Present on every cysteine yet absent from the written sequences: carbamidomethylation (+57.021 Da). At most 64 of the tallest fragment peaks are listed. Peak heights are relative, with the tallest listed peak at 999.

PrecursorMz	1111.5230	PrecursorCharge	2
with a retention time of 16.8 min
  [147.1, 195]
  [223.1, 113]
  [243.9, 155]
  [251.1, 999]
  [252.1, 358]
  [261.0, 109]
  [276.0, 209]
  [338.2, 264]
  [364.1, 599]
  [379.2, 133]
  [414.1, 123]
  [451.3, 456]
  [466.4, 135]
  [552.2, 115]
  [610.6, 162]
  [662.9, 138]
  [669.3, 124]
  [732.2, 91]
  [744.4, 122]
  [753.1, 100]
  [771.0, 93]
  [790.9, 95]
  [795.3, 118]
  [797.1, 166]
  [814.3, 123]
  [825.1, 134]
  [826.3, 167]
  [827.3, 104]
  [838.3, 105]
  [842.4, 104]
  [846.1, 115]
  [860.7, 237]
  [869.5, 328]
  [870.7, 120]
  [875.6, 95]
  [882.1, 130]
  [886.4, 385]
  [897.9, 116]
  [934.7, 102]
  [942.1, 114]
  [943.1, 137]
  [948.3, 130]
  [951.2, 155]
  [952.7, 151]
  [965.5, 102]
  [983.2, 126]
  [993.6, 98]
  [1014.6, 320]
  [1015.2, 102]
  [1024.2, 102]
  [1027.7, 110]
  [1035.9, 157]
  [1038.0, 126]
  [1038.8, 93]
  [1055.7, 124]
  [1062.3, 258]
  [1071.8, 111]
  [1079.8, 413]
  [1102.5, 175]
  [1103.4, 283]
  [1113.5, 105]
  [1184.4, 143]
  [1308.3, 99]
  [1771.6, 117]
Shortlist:
1. LHISPSNM[Oxidation]TNQNTSEYLEK (0.99)
Calculated monoisotopic mass: 2221.0321 Da; Error: -0.3 ppm; Backbone bonds with an ion: 8 of 18; Observed mass: 2221.031 Da
Peak assignments: 147.1: y1 | 276.0: y2 | 552.2: y4 | 869.5: y7 | 983.2: y8 | 1771.6: y15 | 886.4: y15²⁺ | 251.1: b2 | 364.1: b3 | 451.3: b4 | 732.2: b7-NH3 | 223.1: a2 | 1102.5: precursor-H2O²⁺

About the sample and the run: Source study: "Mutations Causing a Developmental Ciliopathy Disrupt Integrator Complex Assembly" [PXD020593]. Species listed for the study: Drosophila melanogaster and Homo sapiens. Experimental condition: strain: S2. Proteolytic enzyme: trypsin. The measurements were made on Orbitrap Fusion. Fragment m/z values are accurate only to about 0.5.